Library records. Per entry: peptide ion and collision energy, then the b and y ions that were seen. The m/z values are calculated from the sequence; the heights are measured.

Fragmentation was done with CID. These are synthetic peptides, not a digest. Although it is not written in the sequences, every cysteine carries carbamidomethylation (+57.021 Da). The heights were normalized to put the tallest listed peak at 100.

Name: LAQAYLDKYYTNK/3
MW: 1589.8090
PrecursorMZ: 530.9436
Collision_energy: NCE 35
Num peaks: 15
185.128 7 b2
313.187 2 b3
344.669 1 y5++
362.203 1 y3
384.224 1 b4
408.716 2 y6++
466.230 2 y7++
522.772 5 y8++
525.267 3 y4
604.303 9 y9++
639.822 28 y10++
688.330 3 y5
703.851 100 y11++
739.370 32 y12++
816.425 2 y6

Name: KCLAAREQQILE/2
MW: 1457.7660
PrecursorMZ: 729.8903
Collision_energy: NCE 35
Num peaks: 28
261.145 7 y2
374.229 4 y3
415.221 3 b7++
458.248 4 y7++
473.254 3 b4
479.250 3 b8++
493.767 3 y8++
502.287 7 y4
529.285 10 y9++
543.280 7 b9++
544.291 3 b5
585.828 9 y10++
599.822 39 b10++
630.346 5 y5
656.364 100 b11++
665.843 16 y11++
700.392 12 b6
759.388 4 y6
829.435 2 b7
915.489 2 y7
957.493 5 b8
986.527 3 y8
1057.564 1 y9
1085.552 6 b9
1170.648 1 y10
1198.636 11 b10
1311.720 6 b11
1330.678 5 y11

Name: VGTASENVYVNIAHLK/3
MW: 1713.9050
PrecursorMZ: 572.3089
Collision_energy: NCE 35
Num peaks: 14
260.197 6 y2
348.214 6 y6++
397.256 12 y3
468.293 19 y4
479.279 19 y8++
581.377 6 y5
650.356 19 y11++
693.872 100 y12++
695.420 44 y6
729.391 50 y13++
779.915 81 y14++
794.488 12 y7
808.426 75 y15++
957.552 6 y8

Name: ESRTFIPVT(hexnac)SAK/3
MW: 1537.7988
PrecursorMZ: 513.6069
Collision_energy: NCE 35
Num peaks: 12
305.182 2 y3
354.692 3 y5++
367.695 22 b6++
403.219 100 y6++
416.222 5 b7++
459.761 1 y7++
465.756 5 b8++
609.309 7 y4
621.299 3 b5
708.377 2 y5
734.383 33 b6
805.430 24 y6

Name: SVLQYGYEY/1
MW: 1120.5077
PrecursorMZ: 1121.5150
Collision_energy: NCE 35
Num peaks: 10
428.250 2 b4
474.187 2 y3
531.209 1 y4
591.314 19 b5
648.335 12 b6
694.272 50 y5
811.398 56 b7
822.330 27 y6
935.415 35 y7
940.441 100 b8

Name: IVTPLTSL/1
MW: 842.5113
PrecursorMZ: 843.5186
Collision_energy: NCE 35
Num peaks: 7
320.182 3 y3
524.344 8 b5
530.318 100 y5
625.392 15 b6
631.366 29 y6
712.424 17 b7
730.435 2 y7

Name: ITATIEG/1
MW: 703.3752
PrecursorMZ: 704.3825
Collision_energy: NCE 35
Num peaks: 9
215.139 2 b2
286.176 1 b3
318.166 4 y3
387.224 35 b4
419.214 7 y4
490.251 11 y5
500.308 100 b5
591.298 1 y6
629.350 67 b6

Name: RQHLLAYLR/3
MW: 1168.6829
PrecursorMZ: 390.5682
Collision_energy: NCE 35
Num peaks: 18
175.119 3 y1
211.617 8 b3++
226.137 1 y3++
268.159 64 b4++
285.167 4 b2
288.203 5 y2
318.197 7 y5++
324.701 56 b5++
360.219 23 b6++
374.739 10 y6++
422.226 90 b3
441.751 4 b7++
443.269 3 y7++
451.266 26 y3
522.303 100 y4
535.310 33 b4
635.388 60 y5
748.472 4 y6